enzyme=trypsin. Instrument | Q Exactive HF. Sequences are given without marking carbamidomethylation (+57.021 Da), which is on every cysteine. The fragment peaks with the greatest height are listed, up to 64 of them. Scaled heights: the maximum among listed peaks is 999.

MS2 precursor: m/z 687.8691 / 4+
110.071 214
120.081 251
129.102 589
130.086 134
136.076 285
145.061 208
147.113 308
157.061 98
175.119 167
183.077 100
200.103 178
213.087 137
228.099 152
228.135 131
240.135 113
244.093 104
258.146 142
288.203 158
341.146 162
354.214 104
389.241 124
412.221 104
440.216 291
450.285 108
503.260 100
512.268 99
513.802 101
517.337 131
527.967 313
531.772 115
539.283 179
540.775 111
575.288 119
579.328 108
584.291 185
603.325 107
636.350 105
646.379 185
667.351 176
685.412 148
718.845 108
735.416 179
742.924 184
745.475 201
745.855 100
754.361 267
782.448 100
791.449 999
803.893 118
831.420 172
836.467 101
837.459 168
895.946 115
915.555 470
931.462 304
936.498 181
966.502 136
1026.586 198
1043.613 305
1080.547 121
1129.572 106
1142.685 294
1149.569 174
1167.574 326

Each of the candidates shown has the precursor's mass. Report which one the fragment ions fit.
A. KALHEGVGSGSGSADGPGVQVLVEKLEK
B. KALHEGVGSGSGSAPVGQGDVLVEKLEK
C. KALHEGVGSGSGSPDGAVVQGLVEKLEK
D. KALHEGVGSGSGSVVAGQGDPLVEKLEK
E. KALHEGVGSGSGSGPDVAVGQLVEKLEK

C
A count of matched b and y ions gives 17 for A, 16 for B, 24 for C, 16 for D and 20 for E.

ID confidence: confident
Labelled peaks: 110.071 [immonium H] | 129.102 [y1-H2O+] | 130.086 [y1-NH3+] | 145.061 [int(GS)] | 147.113 [y1+] | 213.087 [int(PD)] | 228.135 [int(VQ)] | 244.093 [int(DGA)] | 258.146 [y2-H2O+] | 341.146 [int(PDGA)] | 389.241 [y3+] | 440.216 [int(PDGAV)] | 450.285 [b4+] | 503.260 [b11-H2O++] | 512.268 [b11++] | 513.802 [y9-NH3++] | 517.337 [y4+] | 527.967 [y15+++] | 531.772 [b12-H2O++] | 539.283 [int(PDGAVV)] | 540.775 [b12++] | 575.288 [b13-H2O++] | 579.328 [b5+] | 584.291 [b13++] | 636.350 [b6+] | 646.379 [y5+] | 685.412 [y13++] | 718.845 [b16++] | 735.416 [b7+] | 742.924 [y14++] | 745.855 [b17-NH3++] | 754.361 [b17++] | 782.448 [y15-H2O++] | 791.449 [y15++] | 803.893 [b18++] | 915.555 [y8+] | 936.498 [b10+] | 1026.586 [y9-NH3+] | 1043.613 [y9+] | 1080.547 [b12+] | 1142.685 [y10+] | 1149.569 [b13-H2O+] | 1167.574 [b13+]